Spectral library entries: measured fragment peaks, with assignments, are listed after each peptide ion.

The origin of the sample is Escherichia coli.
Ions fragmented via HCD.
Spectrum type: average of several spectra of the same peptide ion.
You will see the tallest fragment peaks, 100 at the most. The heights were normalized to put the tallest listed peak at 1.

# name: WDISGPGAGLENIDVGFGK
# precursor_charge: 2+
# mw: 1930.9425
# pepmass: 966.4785
101.0718(0.16)
104.0537(0.11)
110.0722(0.17)
120.0815(0.57) = F immonium
129.1031(0.45) = y1-H2O
130.0658(0.24)
130.0869(0.17) = y1-NH3
136.0764(0.77)
143.1186(0.10)
147.1136(0.30) = y1
159.0924(0.61) = W immonium
169.0975(0.09)
169.1342(0.08)
171.1136(0.15)
173.1290(0.09)
175.1201(0.30)
181.0982(0.06)
183.1500(0.15)
185.1292(0.08)
185.1657(0.14)
186.0881(0.09) = internal GAG
186.1245(0.08) = y2-H2O
197.1292(0.10)
198.1276(0.08)
199.0723(0.08)
199.1087(0.07)
200.1404(0.19)
201.0883(0.07)
201.1243(0.25)
202.0867(0.09)
204.1352(0.40) = y2
211.1448(0.12)
212.1040(0.10) = internal GPG
213.1607(0.18)
215.1398(0.07)
217.0827(0.28)
219.1133(0.08)
226.1197(0.15) = internal PGA
227.1033(0.28)
228.1353(0.31)
233.1307(0.20)
239.1768(0.11)
240.0985(0.07)
240.1356(0.08)
242.1510(0.07) = internal AGL
244.0936(0.08)
261.1260(0.14)
274.1212(0.08) = a2
281.1256(0.06)
285.0887(0.41)
292.1306(0.18)
302.1149(0.95) = b2
318.1496(0.28)
326.1738(0.21)
327.2039(0.37)
338.1836(0.23)
341.2197(0.15)
351.2046(0.21) = y3
352.1624(0.11)
357.2514(0.21)
364.1532(0.22)
370.1749(0.16)
408.2267(0.67) = y4
415.1964(0.10) = b3
428.1589(0.07)
440.2876(0.20)
446.1684(0.16)
457.2679(0.40)
498.3413(0.30)
507.2960(0.36) = y5
510.3319(0.13)
525.2717(0.07) = internal PGAGLE
599.3952(0.23)
622.3237(0.36) = y6
639.3159(0.08)
687.3606(0.30) = y14²⁺
715.8702(0.12) = y15²⁺
716.3761(0.12) = y15²⁺ 13C
735.3993(0.09) = y7
752.3941(0.07)
766.3594(0.15) = b8-H2O
807.4932(0.48)
849.4384(0.18) = y8
867.4228(0.14)
906.5545(0.19)
934.4816(0.21)
935.4694(0.09)
978.4859(0.21) = y9
1049.5024(0.20)
1072.5925(0.32)
1091.5718(0.07) = y10
1148.6012(0.47) = y11
1219.6287(0.09) = y12
1276.6460(0.13) = y13
1288.6575(0.20)
1346.6812(1.00)
1373.7166(0.28) = y14
1430.7209(0.19) = y15
1493.7206(0.14)
1517.7520(0.16) = y16
Est. probability: 0.99